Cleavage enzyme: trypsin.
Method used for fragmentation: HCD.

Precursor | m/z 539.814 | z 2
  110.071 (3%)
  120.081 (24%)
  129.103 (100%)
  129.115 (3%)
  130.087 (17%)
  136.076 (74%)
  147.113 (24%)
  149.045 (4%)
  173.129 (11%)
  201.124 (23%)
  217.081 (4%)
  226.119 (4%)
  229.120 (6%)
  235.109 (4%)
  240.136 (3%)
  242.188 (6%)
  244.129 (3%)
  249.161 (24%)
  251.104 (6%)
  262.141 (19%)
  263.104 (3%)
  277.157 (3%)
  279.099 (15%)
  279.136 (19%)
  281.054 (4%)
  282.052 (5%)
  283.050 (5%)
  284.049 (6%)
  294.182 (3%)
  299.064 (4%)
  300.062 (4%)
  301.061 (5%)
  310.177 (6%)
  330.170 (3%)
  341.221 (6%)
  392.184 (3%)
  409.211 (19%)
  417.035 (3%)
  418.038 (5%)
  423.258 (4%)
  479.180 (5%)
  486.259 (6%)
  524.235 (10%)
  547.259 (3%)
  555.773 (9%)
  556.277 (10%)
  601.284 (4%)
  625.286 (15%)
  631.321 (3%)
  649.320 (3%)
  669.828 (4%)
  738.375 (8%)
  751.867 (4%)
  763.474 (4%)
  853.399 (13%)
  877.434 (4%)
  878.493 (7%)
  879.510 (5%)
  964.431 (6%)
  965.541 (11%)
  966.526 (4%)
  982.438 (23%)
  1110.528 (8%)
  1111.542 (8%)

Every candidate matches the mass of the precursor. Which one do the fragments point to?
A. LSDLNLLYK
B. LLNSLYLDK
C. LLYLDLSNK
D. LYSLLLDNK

Result: A, LSDLNLLYK. Count the b and y ions that match: 7 for A, 4 for B, 2 for C and 3 for D.

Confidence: confident, 99%
Peak annotations: y1 at 147.113, y2 at 310.177, y3 at 423.258, y6 at 763.474, y7 at 878.493, y8 at 965.541, b2 at 201.124, y1-18 at 129.103, y1-17 at 130.087, a2 at 173.129, internal LNL at 341.221, imm. Y at 136.076
Apparently also in the isolation window: IYDLKEDITDFDK, charge 3, m/z 538.94; its peaks: y2 at 262.141, b2 at 277.157, b3 at 392.184, y3 at 409.211, y4 at 524.235, y5 at 625.286, y7 at 853.399, b7 at 877.434, y8 at 982.438, y9 at 1110.528